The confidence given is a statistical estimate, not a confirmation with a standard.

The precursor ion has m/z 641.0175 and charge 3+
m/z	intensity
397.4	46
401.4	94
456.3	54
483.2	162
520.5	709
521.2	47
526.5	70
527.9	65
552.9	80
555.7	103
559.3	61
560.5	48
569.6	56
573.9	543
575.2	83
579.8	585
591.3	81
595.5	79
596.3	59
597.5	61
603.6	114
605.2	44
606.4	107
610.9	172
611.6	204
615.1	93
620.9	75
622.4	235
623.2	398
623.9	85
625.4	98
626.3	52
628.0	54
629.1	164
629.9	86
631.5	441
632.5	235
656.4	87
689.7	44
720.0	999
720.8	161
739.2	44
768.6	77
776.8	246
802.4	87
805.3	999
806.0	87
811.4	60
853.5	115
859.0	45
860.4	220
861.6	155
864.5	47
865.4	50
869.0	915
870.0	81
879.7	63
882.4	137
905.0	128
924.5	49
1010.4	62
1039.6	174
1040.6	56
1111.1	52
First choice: LAQGLGAEAAPPSAPDTVKK
Estimated probability: 90%
Alternatives: none
Modifications: none; Chemical formula: C84H141N23O28; Error: -0.5 ppm; Intensity explained: 51%; Cleavages seen: 8 of 19; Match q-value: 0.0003; Source protein: Ribosomal protein L19 (KP509_07G087100, A0A8T2UKC4); Position in protein: 181-200; Protein's organism: Ceratopteris richardii
Ion assignments: 1039.6 = y10, 520.5 = y10++, 555.7 = y11++, 591.3 = y12++, 720.0 = y15++, 776.8 = y16++, 805.3 = y17++, 869.0 = y18++, 579.8 = y18+++, 905.0 = y19++, 603.6 = y19+++, 483.2 = b5, 811.4 = b9, 882.4 = b10, 924.5 = y9-H2O, 865.4 = b10-NH3, 1040.6 = y10 isotope

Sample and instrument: The sample analysed here came from Ceratopteris richardii. Protease for the digest: trypsin. Tandem mass spectra were obtained on Orbitrap Fusion. Expect fragment mass errors of up to 0.5 m/z.